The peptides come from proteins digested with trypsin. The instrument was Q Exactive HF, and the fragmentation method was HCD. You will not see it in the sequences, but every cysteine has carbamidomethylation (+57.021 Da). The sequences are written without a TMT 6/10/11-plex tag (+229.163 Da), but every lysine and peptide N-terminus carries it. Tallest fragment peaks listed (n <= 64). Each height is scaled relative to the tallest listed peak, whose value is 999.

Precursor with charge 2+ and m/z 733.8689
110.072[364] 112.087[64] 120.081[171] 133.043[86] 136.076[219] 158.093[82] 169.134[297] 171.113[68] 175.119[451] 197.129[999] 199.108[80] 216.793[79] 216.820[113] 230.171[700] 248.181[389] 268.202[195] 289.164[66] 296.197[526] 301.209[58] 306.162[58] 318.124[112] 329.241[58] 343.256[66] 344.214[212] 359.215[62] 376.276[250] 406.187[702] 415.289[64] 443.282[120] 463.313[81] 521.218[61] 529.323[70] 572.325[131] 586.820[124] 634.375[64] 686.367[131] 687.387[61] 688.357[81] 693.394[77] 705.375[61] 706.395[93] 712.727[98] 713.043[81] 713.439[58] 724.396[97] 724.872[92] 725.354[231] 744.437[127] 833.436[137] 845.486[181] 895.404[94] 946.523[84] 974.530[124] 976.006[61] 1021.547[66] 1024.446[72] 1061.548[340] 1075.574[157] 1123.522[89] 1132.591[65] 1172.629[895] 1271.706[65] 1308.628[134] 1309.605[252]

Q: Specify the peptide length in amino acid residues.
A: Length: 10 residues.

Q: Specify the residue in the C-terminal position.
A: It is arginine (R).

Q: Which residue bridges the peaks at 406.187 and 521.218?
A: Gap: 115.031 | Match: aspartate (D) | Residue mass: 115.027

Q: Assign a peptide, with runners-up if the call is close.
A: NVENFLDACR, probability 0.99

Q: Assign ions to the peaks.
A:
m/z 406.187: y3
m/z 230.171: tag ion
m/z 175.119: y1
m/z 1061.548: b7
m/z 725.354: parent-NH3++
m/z 344.214: b1
m/z 120.081: imm(F)
m/z 833.436: b5
m/z 572.325: b3
m/z 686.367: b4
m/z 443.282: b2
m/z 318.124: y2-NH3
m/z 895.404: y7
m/z 1123.522: y9
m/z 133.043: imm(C(cam))
m/z 946.523: b6
m/z 158.093: y1-NH3
m/z 1024.446: y8
m/z 1132.591: b8
m/z 112.087: imm(R-NH3)
m/z 415.289: a2
m/z 521.218: y4

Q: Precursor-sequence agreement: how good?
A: Calculated m/z: 733.8666; error: +3.1 ppm.

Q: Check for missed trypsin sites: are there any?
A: Zero missed sites.

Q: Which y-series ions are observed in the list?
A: y1, y3, y4, y7, y8 and y9.